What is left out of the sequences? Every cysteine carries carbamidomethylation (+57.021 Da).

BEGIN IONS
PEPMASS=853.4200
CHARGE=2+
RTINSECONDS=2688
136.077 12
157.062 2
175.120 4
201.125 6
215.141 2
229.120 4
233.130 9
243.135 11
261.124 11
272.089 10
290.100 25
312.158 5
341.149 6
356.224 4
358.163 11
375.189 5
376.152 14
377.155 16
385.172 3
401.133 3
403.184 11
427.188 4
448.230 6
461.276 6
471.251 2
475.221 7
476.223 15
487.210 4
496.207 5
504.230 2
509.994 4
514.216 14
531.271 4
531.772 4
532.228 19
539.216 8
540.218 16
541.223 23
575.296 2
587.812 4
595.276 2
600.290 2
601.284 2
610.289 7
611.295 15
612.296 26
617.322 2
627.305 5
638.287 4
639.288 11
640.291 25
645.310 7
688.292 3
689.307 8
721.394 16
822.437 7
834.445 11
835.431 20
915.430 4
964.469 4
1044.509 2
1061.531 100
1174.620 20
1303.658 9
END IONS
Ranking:
1. SSDLELPENPYSQVK 0.99
Molecular formula: C74H116N18O28
Bond coverage: 8 of 14
Source protein: Cingulin (CGN, Q9P2M7)
Residues: 95-109
Precursor neutral mass: 1704.825 Da
Assignments:
* 136.077 = immonium Y
* 157.062 = b2-H2O+
* 201.125 = int. DL-CO
* 215.141 = int. LE-CO
* 229.120 = int. DL
* 233.130 = int. PY-CO
* 243.135 = int. LE
* 261.124 = int. PY
* 272.089 = b3-H2O+
* 290.100 = b3+
* 341.149 = int. PEN
* 358.163 = int. DLE
* 375.189 = a4+
* 385.172 = b4-H2O+
* 403.184 = b4+
* 461.276 = y4+
* 471.251 = int. DLEL
* 504.230 = a5+
* 514.216 = b5-H2O+
* 531.271 = y9++
* 531.772 = y9++ 13C
* 532.228 = b5+
* 587.812 = y10++
* 617.322 = a6+
* 627.305 = b6-H2O+
* 645.310 = b6+
* 688.292 = int. PENPYS
* 721.394 = y6+
* 835.431 = y7+
* 964.469 = y8+
* 1044.509 = y9-NH3+
* 1061.531 = y9+
* 1174.620 = y10+
* 1303.658 = y11+

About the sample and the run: The analysed material came from Homo sapiens. Ions fragmented via HCD.